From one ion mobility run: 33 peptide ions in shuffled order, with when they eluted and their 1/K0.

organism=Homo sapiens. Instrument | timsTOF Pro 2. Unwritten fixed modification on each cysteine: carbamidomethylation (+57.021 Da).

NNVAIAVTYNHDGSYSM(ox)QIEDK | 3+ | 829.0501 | 56.8 min | 0.984
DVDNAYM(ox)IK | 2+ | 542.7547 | 44.4 min | 0.907
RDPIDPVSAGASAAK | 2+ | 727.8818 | 41.4 min | 1.018
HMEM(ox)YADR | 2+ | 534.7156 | 29.7 min | 0.878
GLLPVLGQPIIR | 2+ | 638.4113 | 88.1 min | 0.946
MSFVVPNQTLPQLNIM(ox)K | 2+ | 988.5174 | 85.3 min | 1.178
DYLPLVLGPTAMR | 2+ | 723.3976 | 88.9 min | 1.008
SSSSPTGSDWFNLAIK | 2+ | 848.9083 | 82.2 min | 1.061
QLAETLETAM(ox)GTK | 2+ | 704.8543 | 48.0 min | 1.012
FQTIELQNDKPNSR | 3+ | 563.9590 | 46.1 min | 0.881
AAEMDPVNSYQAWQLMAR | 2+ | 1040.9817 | 83.3 min | 1.184
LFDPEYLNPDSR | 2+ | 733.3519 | 69.6 min | 1.015
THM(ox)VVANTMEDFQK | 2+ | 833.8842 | 45.0 min | 1.073
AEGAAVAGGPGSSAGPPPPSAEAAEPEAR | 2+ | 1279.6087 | 51.5 min | 1.317
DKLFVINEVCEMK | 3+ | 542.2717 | 72.2 min | 0.818
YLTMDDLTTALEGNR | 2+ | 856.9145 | 86.6 min | 1.117
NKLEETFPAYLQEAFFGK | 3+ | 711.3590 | 93.1 min | 0.974
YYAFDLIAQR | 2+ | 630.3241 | 76.2 min | 0.974
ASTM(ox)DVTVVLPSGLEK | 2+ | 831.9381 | 70.2 min | 1.089
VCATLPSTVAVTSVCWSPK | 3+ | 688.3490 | 79.8 min | 1.029
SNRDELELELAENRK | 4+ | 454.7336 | 46.1 min | 0.792
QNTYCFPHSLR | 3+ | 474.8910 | 48.3 min | 0.839
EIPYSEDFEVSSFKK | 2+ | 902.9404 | 67.4 min | 1.170
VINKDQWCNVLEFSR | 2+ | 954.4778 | 71.0 min | 1.159
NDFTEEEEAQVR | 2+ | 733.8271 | 47.0 min | 0.995
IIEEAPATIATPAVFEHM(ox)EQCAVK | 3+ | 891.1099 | 73.1 min | 1.099
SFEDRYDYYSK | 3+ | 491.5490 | 45.0 min | 0.786
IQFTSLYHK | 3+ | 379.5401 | 53.0 min | 0.740
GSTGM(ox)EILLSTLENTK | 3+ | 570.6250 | 77.7 min | 0.863
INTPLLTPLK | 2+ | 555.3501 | 68.9 min | 0.911
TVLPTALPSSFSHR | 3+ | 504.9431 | 63.7 min | 0.856
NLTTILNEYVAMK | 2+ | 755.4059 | 87.7 min | 1.040
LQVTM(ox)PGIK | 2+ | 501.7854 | 44.9 min | 0.862